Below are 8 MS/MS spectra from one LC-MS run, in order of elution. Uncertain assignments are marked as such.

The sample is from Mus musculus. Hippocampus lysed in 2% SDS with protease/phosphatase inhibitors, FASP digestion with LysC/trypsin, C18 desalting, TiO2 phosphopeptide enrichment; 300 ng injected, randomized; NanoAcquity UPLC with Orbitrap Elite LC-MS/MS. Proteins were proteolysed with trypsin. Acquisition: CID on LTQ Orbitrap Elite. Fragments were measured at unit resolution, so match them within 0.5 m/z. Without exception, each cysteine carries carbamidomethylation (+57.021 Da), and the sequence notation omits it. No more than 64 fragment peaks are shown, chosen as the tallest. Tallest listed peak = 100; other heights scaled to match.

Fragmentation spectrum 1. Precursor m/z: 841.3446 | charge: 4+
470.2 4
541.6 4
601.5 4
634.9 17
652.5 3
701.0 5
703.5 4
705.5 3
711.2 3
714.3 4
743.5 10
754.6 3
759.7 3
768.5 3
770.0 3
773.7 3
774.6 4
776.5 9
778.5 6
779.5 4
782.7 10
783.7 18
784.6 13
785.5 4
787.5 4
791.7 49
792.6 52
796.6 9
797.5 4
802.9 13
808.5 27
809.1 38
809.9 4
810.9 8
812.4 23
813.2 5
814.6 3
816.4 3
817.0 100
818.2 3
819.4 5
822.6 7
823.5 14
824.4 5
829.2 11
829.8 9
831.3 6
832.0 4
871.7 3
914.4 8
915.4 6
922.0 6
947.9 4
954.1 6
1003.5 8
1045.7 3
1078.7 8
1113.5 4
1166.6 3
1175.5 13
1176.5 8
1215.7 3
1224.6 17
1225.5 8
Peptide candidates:
* KAESSPNAEPSDEGNSREHS(+79.97)AGSCTNFQCK with an M+1 precursor	very weak
* KAESSPNAEPSDEGNSREHSAGS(+79.97)CTNFQCK with an M+1 precursor	very weak
* KAESSPNAEPSDEGNS(+79.97)REHSAGSCTNFQCK with an M+1 precursor	very weak
* KAESSPNAEPS(+79.97)DEGNSREHSAGSCTNFQCK with an M+1 precursor	very weak
Identified fragments (top candidate): b7 (714.3), b16-H2O(2+) (791.7), p-H3PO4(4+) (817.0), b9 (914.4), b9 13C (915.4), y29(3+) (1078.7), y21-H3PO4(2+) (1175.5), y21(2+) (1224.6)

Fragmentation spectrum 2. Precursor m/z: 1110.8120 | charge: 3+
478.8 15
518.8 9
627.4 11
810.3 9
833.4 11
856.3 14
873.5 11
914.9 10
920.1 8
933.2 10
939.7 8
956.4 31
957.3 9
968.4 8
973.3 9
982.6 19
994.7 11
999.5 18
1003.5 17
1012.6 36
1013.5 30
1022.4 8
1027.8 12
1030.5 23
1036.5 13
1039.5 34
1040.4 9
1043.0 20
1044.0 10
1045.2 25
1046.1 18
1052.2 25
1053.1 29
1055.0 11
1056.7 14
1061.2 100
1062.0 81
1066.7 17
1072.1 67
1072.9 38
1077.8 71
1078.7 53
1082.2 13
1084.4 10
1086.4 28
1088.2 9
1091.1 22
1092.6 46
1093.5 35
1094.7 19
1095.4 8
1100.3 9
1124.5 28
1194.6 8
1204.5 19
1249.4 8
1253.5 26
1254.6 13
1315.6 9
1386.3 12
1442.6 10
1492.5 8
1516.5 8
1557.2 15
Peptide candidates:
* GEGESPPVN(+0.98)GT(+79.97)DEAAGATGDAIEPAPPSQEAEAK	weak
* GEGES(+79.97)PPVNGTDEAAGATGDAIEPAPPSQEAEAK with an M+1 precursor	very weak
Identified fragments (top candidate): y9(2+) (478.8), y12(2+) (627.4), y17(2+) (856.3), y19(2+) (920.1), y9 (956.4), y9 13C (957.3), b22-H2O(2+) (1030.5), b22(2+) (1039.5), b23-H3PO4(2+) (1055.0), p-H3PO4(3+) (1077.8), b11-H2O (1088.2), y11 (1124.5), y12 (1253.5), y12 13C (1254.6), b15 (1492.5), b32(2+) (1557.2)

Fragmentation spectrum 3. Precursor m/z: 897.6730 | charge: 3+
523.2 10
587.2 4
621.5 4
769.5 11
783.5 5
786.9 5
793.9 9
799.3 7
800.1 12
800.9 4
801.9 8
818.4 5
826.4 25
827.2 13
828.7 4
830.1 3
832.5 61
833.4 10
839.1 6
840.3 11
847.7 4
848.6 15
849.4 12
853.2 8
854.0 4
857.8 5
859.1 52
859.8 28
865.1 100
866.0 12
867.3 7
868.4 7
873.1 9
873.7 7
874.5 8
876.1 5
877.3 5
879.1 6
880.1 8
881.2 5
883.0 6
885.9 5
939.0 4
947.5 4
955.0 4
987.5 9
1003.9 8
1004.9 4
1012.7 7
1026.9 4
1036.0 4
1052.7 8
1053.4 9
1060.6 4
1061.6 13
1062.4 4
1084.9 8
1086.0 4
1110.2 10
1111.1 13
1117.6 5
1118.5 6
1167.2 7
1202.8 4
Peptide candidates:
* DGDALDLEES(+79.97)SS(+79.97)S(+79.97)EHAERPPGPR	very weak
* DGDALDLEES(+79.97)S(+79.97)SS(+79.97)EHAERPPGPR	very weak
* DGDALDLEES(+79.97)S(+79.97)S(+79.97)SEHAERPPGPR	very weak
* DGDALDLEESS(+79.97)S(+79.97)S(+79.97)EHAERPPGPR	very weak
Identified fragments (top candidate): y5 (523.2), b6 (587.2), y14-H3PO4(2+) (818.4), b15-H3PO4(2+) (857.8), p-H3PO4(3+) (865.1), y14(2+) (867.3), y16-H3PO4(2+) (947.5), y16-H2O(2+) (987.5), y17-H3PO4(2+) (1003.9), b18-H3PO4(2+) (1036.0), y18-H3PO4(2+) (1061.6)

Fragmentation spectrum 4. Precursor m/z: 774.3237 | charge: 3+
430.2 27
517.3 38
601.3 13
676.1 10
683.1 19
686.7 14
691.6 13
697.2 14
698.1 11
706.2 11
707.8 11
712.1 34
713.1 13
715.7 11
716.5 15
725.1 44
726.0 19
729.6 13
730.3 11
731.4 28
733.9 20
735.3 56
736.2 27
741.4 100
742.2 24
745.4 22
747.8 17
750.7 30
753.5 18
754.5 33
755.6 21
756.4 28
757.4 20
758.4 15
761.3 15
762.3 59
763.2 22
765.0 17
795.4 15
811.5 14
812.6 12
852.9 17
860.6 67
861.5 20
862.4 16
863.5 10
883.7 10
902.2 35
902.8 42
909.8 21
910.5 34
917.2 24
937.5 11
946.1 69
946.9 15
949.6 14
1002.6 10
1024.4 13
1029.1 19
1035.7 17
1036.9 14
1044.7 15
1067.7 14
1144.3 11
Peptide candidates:
* S(+79.97)NSLDDSTEDVQSMDVSPVSK with an M+1 precursor	weak
* SNS(+79.97)LDDSTEDVQSMDVSPVSK with an M+1 precursor	weak
Identified fragments (top candidate): y4 (430.2), y5 (517.3), b6 (712.1), b6 13C (713.1), y7 (731.4), p-H3PO4(3+) (741.4), y14(2+) (761.3), b14(2+) (795.4), b15(2+) (852.9), b16(2+) (902.2), b17(2+) (946.1), y9 (949.6), b10 (1144.3)

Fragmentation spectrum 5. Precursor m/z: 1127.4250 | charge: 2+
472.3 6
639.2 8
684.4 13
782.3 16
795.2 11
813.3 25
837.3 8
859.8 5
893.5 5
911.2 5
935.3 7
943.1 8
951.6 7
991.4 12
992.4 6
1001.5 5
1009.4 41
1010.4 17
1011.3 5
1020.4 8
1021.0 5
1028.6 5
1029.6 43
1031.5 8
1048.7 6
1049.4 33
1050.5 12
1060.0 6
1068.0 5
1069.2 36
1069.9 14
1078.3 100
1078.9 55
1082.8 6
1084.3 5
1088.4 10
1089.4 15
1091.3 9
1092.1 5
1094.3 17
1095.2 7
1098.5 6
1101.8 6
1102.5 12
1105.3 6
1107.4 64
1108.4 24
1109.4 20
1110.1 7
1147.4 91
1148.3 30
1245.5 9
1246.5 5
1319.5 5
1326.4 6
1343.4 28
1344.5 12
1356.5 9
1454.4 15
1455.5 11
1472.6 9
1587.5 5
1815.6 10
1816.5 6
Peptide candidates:
* ASLS(+79.97)PMDEPVPDS(+79.97)ES(+79.97)PVEK	strong
* AS(+79.97)LSPMDEPVPDS(+79.97)ES(+79.97)PVEK	very weak
Mods: phosphorylation on S4, phosphorylation on S13 and phosphorylation on S15
Elemental formula: C85H139N20O43P3S
Calculated monoisotopic mass: 2252.8238 Da
Precursor mass error: +5.1 ppm
Identified fragments (top candidate): y4 (472.3), y5 (639.2), b7-H3PO4 (684.4), b7 (782.3), b8-H3PO4 (813.3), y7-H3PO4 (837.3), b8 (911.2), y7 (935.3), y16-H3PO4(2+) (943.1), b10-H3PO4 (1009.4), b10-H3PO4 13C (1010.4), y17(2+) (1048.7), y9-H3PO4 (1049.4), y9-H3PO4 13C (1050.5), p-H3PO4(2+) (1078.3), b10-H2O (1089.4), b10 (1107.4), b10 13C (1108.4), y9 (1147.4), y9 13C (1148.3), y11-H3PO4 (1245.5), b12 (1319.5), y11-NH3 (1326.4), y11 (1343.4), y11 13C (1344.5), y12 (1472.6), y15 (1815.6), y15 13C (1816.5)

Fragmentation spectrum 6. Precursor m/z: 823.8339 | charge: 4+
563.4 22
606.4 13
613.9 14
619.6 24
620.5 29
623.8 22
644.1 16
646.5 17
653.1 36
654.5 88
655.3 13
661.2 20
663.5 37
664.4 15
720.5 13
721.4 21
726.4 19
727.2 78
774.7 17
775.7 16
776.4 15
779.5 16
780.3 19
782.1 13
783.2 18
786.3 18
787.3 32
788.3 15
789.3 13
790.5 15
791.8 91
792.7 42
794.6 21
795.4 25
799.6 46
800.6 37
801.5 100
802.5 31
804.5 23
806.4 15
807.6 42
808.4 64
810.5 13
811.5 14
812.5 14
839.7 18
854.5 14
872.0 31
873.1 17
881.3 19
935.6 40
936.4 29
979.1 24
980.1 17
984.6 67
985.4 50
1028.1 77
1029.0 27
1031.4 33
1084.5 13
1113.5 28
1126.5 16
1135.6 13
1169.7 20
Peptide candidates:
* QVVEYYASQGIS(+79.97)PGAPRPSTPAMT(+79.97)PS(+79.97)PS(+79.97)P	very weak
* QVVEYYASQGIS(+79.97)PGAPRPST(+79.97)PAMTPS(+79.97)PS(+79.97)P	very weak
* QVVEYYASQGISPGAPRPS(+79.97)TPAMT(+79.97)PS(+79.97)PS(+79.97)P	very weak
* QVVEYYASQGISPGAPRPST(+79.97)PAMT(+79.97)PS(+79.97)PS(+79.97)P	very weak
Identified fragments (top candidate): y5 (644.1), y6-H3PO4 (727.2), b14(2+) (780.3), p-H3PO4(4+) (799.6), y18(2+) (1028.1), y19(2+) or b21-H3PO4(2+) (1084.5)

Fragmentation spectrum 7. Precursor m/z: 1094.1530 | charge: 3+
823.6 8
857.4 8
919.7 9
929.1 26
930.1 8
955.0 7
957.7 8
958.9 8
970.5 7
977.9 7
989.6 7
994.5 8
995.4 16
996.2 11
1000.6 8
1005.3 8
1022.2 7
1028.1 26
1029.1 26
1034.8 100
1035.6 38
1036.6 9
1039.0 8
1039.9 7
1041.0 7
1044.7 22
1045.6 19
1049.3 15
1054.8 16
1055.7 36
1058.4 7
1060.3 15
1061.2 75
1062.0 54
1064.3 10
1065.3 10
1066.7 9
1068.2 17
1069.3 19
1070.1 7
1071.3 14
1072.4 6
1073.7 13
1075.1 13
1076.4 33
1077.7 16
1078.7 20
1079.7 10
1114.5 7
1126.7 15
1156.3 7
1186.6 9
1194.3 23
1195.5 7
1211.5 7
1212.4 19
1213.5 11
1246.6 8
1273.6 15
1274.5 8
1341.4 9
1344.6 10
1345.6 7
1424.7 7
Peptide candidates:
* GSSEAS(+79.97)PSRDASPGGPGGPGFASTDISMYTLSR with an M+1 precursor	moderate
* GSSEASPSRDAS(+79.97)PGGPGGPGFASTDISMYTLSR with an M+1 precursor	very weak
* GSS(+79.97)EASPSRDASPGGPGGPGFASTDISMYTLSR with an M+1 precursor	very weak
* GSSEASPS(+79.97)RDASPGGPGGPGFASTDISMYTLSR with an M+1 precursor	very weak
Identified fragments (top candidate): y7 (857.4), b21-H3PO4(2+) (919.7), y18(2+) (929.1), b22-H3PO4(2+) (955.0), y19(2+) (957.7), y8 (970.5), y21(2+) (1034.8), p-H3PO4(3+) (1061.2), y32(3+) (1075.1), b12-H3PO4 (1114.5), y10 (1186.6), b13-H3PO4 (1211.5), b12 (1212.4), b12 13C (1213.5), y11 (1273.6), y11 13C (1274.5), y27(2+) (1341.4), y12 (1344.6), y12 13C (1345.6), y28(2+) (1424.7)

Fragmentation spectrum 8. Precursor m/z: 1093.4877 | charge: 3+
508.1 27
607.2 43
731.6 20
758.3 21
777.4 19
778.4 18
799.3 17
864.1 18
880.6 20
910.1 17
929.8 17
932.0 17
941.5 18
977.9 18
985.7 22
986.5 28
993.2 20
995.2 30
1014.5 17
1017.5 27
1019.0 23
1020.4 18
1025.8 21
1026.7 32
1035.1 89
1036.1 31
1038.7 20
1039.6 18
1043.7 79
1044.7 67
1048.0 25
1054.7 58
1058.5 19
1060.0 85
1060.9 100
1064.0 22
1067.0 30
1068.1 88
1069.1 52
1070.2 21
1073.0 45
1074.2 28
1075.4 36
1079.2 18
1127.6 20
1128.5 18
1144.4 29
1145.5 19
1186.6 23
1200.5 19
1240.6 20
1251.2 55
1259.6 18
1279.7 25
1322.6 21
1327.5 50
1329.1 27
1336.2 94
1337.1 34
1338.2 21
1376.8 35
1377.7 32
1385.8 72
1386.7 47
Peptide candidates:
* QRADQSISEEPGWEEEEEELEGIVPS(+79.97)PK with an M+1 precursor	strong
Mods: phosphorylation on S26
Elemental formula: C136H210N35O57P
Calculated monoisotopic mass: 3276.4347 Da
Identified fragments: y4 (508.1), y5 (607.2), y7 (777.4), b7 (799.3), y16-H3PO4(2+) (941.5), y17(2+) (1019.0), p-H3PO4(3+) (1060.9), b10 (1144.4), b10 13C (1145.5), b20(2+) (1186.6), b21(2+) (1251.2), y11-H2O (1259.6), b22(2+) (1279.7), b23(2+) (1336.2), b24-H2O(2+) (1376.8), b24(2+) (1385.8)